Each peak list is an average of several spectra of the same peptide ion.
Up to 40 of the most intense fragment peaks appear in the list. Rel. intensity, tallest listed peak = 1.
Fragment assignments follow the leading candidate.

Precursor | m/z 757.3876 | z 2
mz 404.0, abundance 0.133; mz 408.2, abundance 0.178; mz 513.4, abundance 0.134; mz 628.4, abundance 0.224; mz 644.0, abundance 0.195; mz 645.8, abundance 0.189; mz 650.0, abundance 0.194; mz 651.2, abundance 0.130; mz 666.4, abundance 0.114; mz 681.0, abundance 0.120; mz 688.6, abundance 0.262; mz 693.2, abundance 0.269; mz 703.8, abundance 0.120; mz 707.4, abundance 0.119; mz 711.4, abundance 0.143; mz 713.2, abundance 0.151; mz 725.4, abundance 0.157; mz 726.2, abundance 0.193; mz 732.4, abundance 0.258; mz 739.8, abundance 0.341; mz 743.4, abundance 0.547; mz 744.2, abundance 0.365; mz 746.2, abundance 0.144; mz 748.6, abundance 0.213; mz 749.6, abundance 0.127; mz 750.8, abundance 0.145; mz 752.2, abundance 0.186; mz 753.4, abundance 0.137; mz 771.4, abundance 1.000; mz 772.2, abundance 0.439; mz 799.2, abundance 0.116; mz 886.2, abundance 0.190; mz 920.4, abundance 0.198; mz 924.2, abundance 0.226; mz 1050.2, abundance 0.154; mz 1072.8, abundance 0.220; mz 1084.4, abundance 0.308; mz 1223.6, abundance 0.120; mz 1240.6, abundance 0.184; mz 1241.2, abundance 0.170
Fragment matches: y7 (771.4), b7 (743.4), b10 (1084.4), b6 (628.4), parent-H2O 2+ (748.6), b9-NH3 (920.4), b7-NH3 (726.2), b12 (1240.6), b7-H2O (725.4), b5 (513.4), b12-NH3 (1223.6)
Proposed peptide: TLINADDPPM[Oxidation]GVVR
Confidence in the match: secure
Other contenders: none in contention
Mods: oxidation on M10
Monoisotopic mass: 1512.7606 Da
Backbone bonds with an ion: 5 of 13

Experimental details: In terms of species, the sample is from Danio rerio. The method of fragmentation was CID. MS2 resolution: low (0.5 m/z tolerance).